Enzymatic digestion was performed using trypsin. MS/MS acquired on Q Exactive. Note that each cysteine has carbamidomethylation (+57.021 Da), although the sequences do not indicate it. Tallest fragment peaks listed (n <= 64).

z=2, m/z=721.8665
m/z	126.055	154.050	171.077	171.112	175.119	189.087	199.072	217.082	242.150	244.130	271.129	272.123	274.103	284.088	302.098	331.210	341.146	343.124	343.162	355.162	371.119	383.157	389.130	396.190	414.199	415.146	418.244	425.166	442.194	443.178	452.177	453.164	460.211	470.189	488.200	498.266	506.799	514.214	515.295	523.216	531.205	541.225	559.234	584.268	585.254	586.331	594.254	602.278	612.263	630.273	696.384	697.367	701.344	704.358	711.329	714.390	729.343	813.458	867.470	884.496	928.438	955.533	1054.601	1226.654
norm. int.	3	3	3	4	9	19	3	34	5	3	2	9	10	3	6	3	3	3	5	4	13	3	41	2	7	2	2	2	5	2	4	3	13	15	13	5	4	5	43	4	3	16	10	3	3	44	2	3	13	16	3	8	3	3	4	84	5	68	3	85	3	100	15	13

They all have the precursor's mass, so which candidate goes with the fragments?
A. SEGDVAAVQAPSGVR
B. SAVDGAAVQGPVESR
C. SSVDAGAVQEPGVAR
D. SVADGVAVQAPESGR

SEGDVAAVQAPSGVR, option A.

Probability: 99%
Peak labels: 171.112 [internal VA], 175.119 [y1], 189.087 [a2], 199.072 [b2-H2O], 217.082 [b2], 242.150 [internal VAA], 244.130 [internal SGV], 272.123 [internal GDV], 274.103 [b3], 284.088 [internal EGD-H2O], 302.098 [internal EGD], 331.210 [y3], 343.162 [internal GDVA], 371.119 [b4-H2O], 389.130 [b4], 418.244 [y4], 470.189 [b5-H2O], 488.200 [b5], 498.266 [y5-NH3], 515.295 [y5], 541.225 [b6-H2O], 559.234 [b6], 586.331 [y6], 602.278 [a7], 612.263 [b7-H2O], 630.273 [b7], 696.384 [y7-H2O], 697.367 [y7-NH3], 701.344 [a8], 711.329 [b8-H2O], 714.390 [y7], 729.343 [b8], 813.458 [y8], 867.470 [y9-NH3], 884.496 [y9], 928.438 [b10], 955.533 [y10], 1054.601 [y11], 1226.654 [y13]